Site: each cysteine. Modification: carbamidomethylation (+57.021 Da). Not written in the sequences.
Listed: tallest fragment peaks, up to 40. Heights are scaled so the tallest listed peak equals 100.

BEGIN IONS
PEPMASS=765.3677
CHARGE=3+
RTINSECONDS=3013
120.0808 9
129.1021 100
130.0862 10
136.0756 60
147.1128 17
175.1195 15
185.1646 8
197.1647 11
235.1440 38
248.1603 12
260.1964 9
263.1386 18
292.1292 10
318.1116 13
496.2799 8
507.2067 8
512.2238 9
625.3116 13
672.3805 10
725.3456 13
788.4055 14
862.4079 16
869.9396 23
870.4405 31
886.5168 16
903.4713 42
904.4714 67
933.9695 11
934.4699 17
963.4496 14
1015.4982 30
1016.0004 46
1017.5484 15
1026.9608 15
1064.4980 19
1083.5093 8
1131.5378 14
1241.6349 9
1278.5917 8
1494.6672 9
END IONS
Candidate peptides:
#1 KIMDALQDTDVTTHNDFTTK (99%)
Molecular formula: C97H156N26O36S
Theoretical neutral mass: 2293.0896 Da
Precursor mass error: -3.6 ppm
Intensity explained: 36%
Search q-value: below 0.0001
Observed mass: 2293.081 Da
Order taken from the database: M3-L6, D8-T9, N15-D16, F17-T18
Fragment assignments:
147.11	y1
248.16	y2
496.28	y4
725.35	y6
862.41	y7
963.45	y8
1064.50	y9
1278.59	y11
1494.67	y13
1026.96	y18^2
1083.51	y19^2
672.38	b6
1131.54	b10
129.10	y1-H2O
130.09	y1-NH3
318.11	internal MDA
120.08	imm(F)

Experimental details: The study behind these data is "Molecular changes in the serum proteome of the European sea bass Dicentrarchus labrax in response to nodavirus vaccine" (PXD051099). Organism(s): Dicentrarchus labrax. Sample conditions: material: blood serum. Cleaved with trypsin. Analysis was carried out on Orbitrap Exploris 480.